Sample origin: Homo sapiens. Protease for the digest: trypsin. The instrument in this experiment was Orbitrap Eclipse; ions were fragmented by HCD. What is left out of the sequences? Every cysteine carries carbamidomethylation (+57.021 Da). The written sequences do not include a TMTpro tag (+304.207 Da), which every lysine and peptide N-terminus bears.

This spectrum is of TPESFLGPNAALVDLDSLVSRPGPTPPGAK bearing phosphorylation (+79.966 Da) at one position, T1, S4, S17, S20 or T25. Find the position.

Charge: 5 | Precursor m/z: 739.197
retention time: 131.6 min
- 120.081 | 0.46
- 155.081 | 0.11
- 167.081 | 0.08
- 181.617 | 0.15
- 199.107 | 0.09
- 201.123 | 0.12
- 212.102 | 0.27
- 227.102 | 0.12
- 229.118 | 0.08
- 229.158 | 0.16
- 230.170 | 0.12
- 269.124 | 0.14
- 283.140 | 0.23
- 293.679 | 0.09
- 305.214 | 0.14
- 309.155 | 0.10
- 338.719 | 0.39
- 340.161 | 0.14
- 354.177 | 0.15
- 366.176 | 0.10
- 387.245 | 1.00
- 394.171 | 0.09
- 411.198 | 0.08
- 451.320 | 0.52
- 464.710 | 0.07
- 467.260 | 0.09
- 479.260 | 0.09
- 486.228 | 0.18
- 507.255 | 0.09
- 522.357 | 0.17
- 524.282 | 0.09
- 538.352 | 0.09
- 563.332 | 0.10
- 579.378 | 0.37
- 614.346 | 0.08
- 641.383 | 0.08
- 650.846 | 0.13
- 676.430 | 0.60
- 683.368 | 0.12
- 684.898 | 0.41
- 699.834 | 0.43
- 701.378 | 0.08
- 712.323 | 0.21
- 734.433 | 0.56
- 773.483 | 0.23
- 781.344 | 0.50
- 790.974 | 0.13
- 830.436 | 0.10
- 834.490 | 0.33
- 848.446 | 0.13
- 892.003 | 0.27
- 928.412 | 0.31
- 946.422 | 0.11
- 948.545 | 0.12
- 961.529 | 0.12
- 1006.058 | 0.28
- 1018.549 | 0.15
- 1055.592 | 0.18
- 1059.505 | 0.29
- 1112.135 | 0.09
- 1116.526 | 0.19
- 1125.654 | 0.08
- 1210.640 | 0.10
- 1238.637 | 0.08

What is seen for b1 at 486.228 and b3 at 712.323 fits T1 and does not fit S4. Judged by y14^2+ at 834.490, y17^2+ at 1006.058 and b6 at 1059.505, the fit is to T1 and not to S17. Agreement with y11^2+ at 684.898, y12^2+ at 734.433 and y14^2+ at 834.490 is found for T1 but not for S20. The answer is T1, corresponding to T[+79.9663]PESFLGPNAALVDLDSLVSRPGPTPPGAK.

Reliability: very strong
Interpreted peaks:
mz,ion
387.25,y5^2+
676.43,y4
734.43,y12^2+
451.32,y1
781.34,b4-H2O
120.08,imm(F)
684.90,y11^2+
338.72,y4^2+
579.38,y3
834.49,y14^2+
928.41,b5-H2O
1059.51,b6
1006.06,y17^2+
892.00,y15^2+
212.10,int PN
283.14,int PNA
773.48,y5
712.32,b3
1116.53,b7
486.23,b1
1055.59,y18^2+
522.36,y2
354.18,int PNAA
1018.55,b7-H3PO4
340.16,int GPNA
305.21,whole tag
269.12,int GPN
848.45,b5-H3PO4
790.97,y13^2+
227.10,int PE
201.12,int SL
948.55,y16^2+
961.53,b6-H3PO4
946.42,b5
155.08,int GP
563.33,y9^2+
1112.14,y19^2+
467.26,int PNAAL
199.11,int PT
641.38,y10^2+
701.38,b4-H3PO4
614.35,b3-H3PO4
1125.65,y9
229.12,int DL